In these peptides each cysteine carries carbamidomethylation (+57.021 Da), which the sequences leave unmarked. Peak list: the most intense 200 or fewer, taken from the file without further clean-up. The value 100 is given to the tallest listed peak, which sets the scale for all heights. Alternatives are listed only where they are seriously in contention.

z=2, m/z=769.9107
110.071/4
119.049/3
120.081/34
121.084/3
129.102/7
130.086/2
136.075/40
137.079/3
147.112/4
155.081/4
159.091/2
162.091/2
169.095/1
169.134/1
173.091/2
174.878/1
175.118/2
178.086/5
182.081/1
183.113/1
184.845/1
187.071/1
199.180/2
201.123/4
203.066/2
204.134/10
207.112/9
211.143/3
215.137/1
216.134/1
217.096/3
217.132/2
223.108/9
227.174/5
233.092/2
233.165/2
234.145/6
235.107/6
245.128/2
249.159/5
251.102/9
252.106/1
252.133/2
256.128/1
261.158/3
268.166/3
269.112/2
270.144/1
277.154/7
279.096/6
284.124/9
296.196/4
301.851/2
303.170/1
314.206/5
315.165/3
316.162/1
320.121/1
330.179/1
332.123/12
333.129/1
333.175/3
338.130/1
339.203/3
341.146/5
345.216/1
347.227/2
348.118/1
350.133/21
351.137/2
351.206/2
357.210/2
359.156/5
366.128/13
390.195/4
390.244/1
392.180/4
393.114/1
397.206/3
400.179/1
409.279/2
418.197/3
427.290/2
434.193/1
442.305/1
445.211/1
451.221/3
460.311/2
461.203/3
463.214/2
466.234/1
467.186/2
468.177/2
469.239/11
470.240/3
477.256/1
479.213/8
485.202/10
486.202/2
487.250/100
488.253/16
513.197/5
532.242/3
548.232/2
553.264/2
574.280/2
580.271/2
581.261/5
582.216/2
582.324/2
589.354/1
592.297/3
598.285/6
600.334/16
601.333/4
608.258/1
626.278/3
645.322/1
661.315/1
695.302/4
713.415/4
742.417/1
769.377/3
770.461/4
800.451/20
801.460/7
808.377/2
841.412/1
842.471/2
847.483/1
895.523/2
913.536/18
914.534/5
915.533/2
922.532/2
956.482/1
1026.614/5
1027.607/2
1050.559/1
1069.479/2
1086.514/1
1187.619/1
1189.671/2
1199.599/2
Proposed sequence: FSDYLLSLLPGEGK
Certainty: confident, 99%
Chemical formula: C72H111N15O22 | Calculated monoisotopic mass: 1537.8028 Da | Precursor mass error: +2.6 ppm | Share of listed intensity explained: 76% | Cleavages seen: 12 of 13 | Neutral mass: 1537.807 Da | Order taken from the database: F1-S2
Ions assigned: y1 147.112; y2 204.134; y3 333.175; y4 390.195; y5 487.250; y6 600.334; y7 713.415; y7++ 357.210; y8 800.451; y9 913.536; y10 1026.614; y11 1189.671; b2 235.107; b3 350.133; b4 513.197; b5 626.278; y1-H2O 129.102; y1-NH3 130.086; y3-H2O 315.165; y5-H2O 469.239; y6-H2O 582.324; y9-H2O 895.523; b2-H2O 217.096; b3-H2O 332.123; b7-H2O 808.377; a2 207.112; a4 485.202; a5 598.285; PG internal 155.081; LS-H2O internal 183.113; GE internal 187.071; LL-CO internal 199.180; LS internal 201.123; SD internal 203.066; LP internal 211.143; LL internal 227.174; YL-CO internal 249.159; DY-CO internal 251.102; LPG internal 268.166; YL internal 277.154; DY internal 279.096; PGE internal 284.124; LLS-H2O internal 296.196; LLS internal 314.206; PGEG internal 341.146; SDY-H2O internal 348.118; SDY internal 366.128; DYL internal 392.180; LPGE internal 397.206; LLSL internal 427.290; SDYL internal 479.213; imm. F 120.081; imm. Y 136.075; imm. F isotope 121.084; imm. Y isotope 137.079; DY-CO internal isotope 252.106; b3-H2O isotope 333.129; b3 isotope 351.137; y5-H2O isotope 470.240; a4 isotope 486.202; y5 isotope 488.253; y6 isotope 601.333; y8 isotope 801.460; y9 isotope 914.534; y9 2nd isotope 915.533

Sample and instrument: Protease: trypsin. The fragmentation method was HCD, and the measurements were made on Q Exactive.